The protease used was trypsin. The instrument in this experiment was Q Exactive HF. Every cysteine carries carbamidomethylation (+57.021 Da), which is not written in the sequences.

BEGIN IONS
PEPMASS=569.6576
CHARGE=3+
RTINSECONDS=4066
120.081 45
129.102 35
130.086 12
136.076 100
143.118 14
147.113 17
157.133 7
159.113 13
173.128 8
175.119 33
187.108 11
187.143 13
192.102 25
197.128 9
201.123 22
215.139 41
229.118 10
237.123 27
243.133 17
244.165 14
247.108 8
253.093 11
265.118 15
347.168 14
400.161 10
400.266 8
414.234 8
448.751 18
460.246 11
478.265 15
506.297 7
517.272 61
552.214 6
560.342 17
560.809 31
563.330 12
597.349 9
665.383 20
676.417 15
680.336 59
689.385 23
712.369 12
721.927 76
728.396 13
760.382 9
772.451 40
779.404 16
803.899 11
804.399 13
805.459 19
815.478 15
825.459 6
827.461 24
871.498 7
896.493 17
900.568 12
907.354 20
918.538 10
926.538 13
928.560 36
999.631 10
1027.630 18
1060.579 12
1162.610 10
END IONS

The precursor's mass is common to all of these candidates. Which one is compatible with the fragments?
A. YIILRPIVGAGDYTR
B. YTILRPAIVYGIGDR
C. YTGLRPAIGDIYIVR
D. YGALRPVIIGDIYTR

B: YTILRPAIVYGIGDR. Per candidate, the matched b and y ions number 2 for A, 14 for B, 4 for C and 2 for D.

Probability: 0.99
Fragment ions:
| m/z | ion |
|---|---|
| 136.08 | Imm-Y |
| 721.93 | y_13^2 |
| 517.27 | y_5 |
| 680.34 | y_6 |
| 215.14 | internal TI |
| 772.45 | y_14^2 |
| 928.56 | b_8 |
| 175.12 | y_1 |
| 237.12 | a_2 |
| 665.38 | y_12^2 |
| 1027.63 | b_9 |
| 779.40 | y_7 |
| 265.12 | b_2 |
| 815.48 | b_7 |
| 347.17 | y_3 |
| 187.14 | internal TI-28 |
| 1060.58 | y_10 |
| 900.57 | a_8 |
| 460.25 | y_4 |
| 999.63 | a_9 |
| 197.13 | internal TI-18 |
| 247.11 | b_2-18 |
Apparently also in the isolation window: DHFSTFGDIESINVK, 3+, precursor 570.28. Ions: y_1 147.11, b_2 253.09, b_3 400.16, y_5 560.34, y_6 689.39, b_8 907.35